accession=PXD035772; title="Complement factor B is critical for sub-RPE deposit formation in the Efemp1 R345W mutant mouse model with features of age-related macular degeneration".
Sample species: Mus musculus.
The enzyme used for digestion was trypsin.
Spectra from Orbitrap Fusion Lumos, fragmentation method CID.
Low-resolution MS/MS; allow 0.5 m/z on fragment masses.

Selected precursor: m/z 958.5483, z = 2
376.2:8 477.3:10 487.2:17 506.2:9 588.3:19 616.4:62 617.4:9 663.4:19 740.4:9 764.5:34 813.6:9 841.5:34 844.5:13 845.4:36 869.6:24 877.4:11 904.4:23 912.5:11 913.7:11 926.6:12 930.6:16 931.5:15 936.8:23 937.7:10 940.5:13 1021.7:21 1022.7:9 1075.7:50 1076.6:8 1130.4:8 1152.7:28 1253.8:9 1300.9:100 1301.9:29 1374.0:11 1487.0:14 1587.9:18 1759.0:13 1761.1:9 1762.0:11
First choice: (tmt)-VTGEPQPTITWTK(tmt)
Confidence: confident, 99%
Modified residues: a TMT 6/10/11-plex tag on the N-terminus and a TMT 6/10/11-plex tag on K13; Cleavages seen: 10 of 12; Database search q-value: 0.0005; Protein: Titin (Ttn, A2ASS6); Location: 34664-34676; Organism: Mus musculus; Precursor neutral mass: 1915.082 Da
Annotation:
376.2	y1
477.3	y2
663.4	y3
764.5	y4
877.4	y5
1075.7	y7
1300.9	y9
1487.0	y11
1587.9	y12
487.2	b3
616.4	b4
841.5	b6
1152.7	b9
1253.8	b10
588.3	a4
617.4	b4 isotope
1076.6	y7 isotope
1301.9	y9 isotope